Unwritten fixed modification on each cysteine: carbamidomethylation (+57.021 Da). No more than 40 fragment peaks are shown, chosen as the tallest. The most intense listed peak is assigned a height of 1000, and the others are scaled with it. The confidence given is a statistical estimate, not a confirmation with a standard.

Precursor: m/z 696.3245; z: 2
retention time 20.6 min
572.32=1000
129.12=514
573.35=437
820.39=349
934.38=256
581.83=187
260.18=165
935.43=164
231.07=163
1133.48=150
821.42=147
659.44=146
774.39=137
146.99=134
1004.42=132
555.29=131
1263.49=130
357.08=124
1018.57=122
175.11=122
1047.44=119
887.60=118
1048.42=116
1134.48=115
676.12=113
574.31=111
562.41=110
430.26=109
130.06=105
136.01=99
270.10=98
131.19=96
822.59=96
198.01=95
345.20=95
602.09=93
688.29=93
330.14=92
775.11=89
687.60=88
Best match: KSEICSDPWNR (99%)
Chemical formula: C58H90N18O20S; Theoretical neutral mass: 1390.6299 Da; Error: +3.2 ppm; Intensity explained: 50%; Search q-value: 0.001; Residues the ladder does not order: S2-E3, S6-D7, P8-N10
Fragment assignments:
175.11  y(1)
345.20  b(3)
430.26  a(4)
555.29  y(4)-NH3
572.32  y(4)
573.35  y(4)+i
687.60  prec-H2O^2
688.29  b(6)-NH3
774.39  y(6)
820.39  b(7)
821.42  b(7)+i
934.38  y(7)
935.43  y(7)+i
1047.44  y(8)
1263.49  y(10)

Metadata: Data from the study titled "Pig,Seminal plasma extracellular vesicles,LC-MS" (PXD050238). In terms of species, the sample is from Sus scrofa domesticus. The sample: strain: Yorkshire; material: seminal plasma extracellular vesicles; extract: ultracentrifugation-isolated vesicles, urea lysis, FASP trypsin digest. Proteolysis: trypsin. Instrument: Orbitrap Fusion; fragmentation: HCD. Fragment m/z values are accurate only to about 0.5.